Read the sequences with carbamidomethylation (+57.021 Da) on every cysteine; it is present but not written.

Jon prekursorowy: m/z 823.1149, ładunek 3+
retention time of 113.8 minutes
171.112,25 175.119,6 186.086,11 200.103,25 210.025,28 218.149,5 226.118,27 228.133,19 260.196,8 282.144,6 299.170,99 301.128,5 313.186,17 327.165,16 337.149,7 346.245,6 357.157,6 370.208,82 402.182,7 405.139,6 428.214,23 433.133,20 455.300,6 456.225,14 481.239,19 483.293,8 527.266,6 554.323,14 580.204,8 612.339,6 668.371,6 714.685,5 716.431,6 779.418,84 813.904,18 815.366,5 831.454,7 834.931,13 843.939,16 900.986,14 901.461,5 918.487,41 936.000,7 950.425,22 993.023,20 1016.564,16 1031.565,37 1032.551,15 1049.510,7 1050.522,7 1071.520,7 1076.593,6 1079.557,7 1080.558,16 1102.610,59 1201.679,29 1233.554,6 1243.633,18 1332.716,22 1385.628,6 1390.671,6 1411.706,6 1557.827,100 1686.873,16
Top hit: AVQAINALEPQMVALSDEQLKAK
ID confidence: 0.99
Not ruled out: none
PTMs: none | Formula: C107H183N29O35S | Precursor mass error: +3.1 ppm | Share of listed intensity explained: 72% | Protein's organism: Pseudomonas aeruginosa | Measured neutral mass: 2466.323 Da
Annotated peaks: 218.149 -> y2+, 346.245 -> y3+, 716.431 -> y6+, 831.454 -> y7+, 918.487 -> y8+, 1031.565 -> y9+, 1102.610 -> y10+, 1201.679 -> y11+, 1332.716 -> y12+, 1557.827 -> y14+, 779.418 -> y14++, 1686.873 -> y15+, 843.939 -> y15++, 936.000 -> y17++, 993.023 -> y18++, 171.112 -> b2+, 299.170 -> b3+, 370.208 -> b4+, 483.293 -> b5+, 668.371 -> b7+, 901.461 -> y8-NH3+, 834.931 -> y15-H2O++, 282.144 -> b3-NH3+, 455.300 -> a5+, 186.086 -> internal-NA, 200.103 -> internal-QA, 226.118 -> internal-PQ, 228.133 -> internal-VQ, 313.186 -> internal-QAI, 357.157 -> internal-PQM, 428.214 -> internal-NALE, 456.225 -> internal-PQMV, 527.266 -> internal-PQMVA

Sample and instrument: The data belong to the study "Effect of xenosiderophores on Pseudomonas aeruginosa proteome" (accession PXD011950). The sample originates from Pseudomonas aeruginosa PAO1. Sample conditions: strain: PAO1; material: cell lysate; medium: iron-starvation medium. Digestion enzyme: trypsin. The experiment used Q Exactive as its mass spectrometer.